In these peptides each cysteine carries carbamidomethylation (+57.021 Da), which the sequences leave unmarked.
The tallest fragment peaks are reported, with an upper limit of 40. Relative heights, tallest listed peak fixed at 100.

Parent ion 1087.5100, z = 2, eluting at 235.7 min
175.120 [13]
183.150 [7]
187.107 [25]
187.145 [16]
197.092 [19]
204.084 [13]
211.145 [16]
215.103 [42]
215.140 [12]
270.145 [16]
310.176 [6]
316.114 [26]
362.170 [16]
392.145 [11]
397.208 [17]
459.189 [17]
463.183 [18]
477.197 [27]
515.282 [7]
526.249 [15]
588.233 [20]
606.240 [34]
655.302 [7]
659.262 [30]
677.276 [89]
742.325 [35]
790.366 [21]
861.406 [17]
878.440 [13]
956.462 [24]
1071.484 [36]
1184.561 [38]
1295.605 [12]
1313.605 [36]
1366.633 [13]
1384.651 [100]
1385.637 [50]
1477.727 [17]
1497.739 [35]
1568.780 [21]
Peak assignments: a2+ at 187.107 | TL-CO internal at 187.145 | b2-H2O+ at 197.092 | b2+ at 215.103 | TL internal at 215.140 | y2+ at 310.176 | DEA internal at 316.114 | b3+ at 362.170 | FDE internal at 392.145 | y3+ at 397.208 | b4-H2O+ at 459.189 | AFDE internal at 463.183 | b4+ at 477.197 | y4+ at 526.249 | b5-H2O+ at 588.233 | b5+ at 606.240 | y5+ at 655.302 | b6-H2O+ at 659.262 | b6+ at 677.276 | y6+ at 742.325 | b7+ at 790.366 | b8+ at 861.406 | y8+ at 956.462 | y9+ at 1071.484 | y10+ at 1184.561 | y11-H2O+ at 1295.605 | y11+ at 1313.605 | y12-H2O+ at 1366.633 | y12+ at 1384.651 | y13+ at 1497.739 | y14+ at 1568.780
Possible peptides:
- (+42.01)-TAFDEAIAELDTLSEESYK | 99%
Modified residues: acetylation on the N-terminus
Precursor error: +4.8 ppm
Bond coverage: 15 of 18
Source protein: 14-3-3 protein zeta/delta (YWHAZ, P63104)
Protein positions: 194-212
Measured neutral mass: 2173.005 Da
Stretches of unproven order: T1-A2, T12-L13, Y18-K19

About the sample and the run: The origin of the sample is Homo sapiens. The sample: strain: OVISE; material: cultured cells; genotype: ARID1A mutant with tet-inducible wild-type ARID1A; treatment: doxycycline (ARID1A induction); dose: 1 µg/ml; time: 96 h; medium: RPMI 1640 with 10% fetal calf serum. Digestion of the proteins employed trypsin. The fragments were produced by HCD.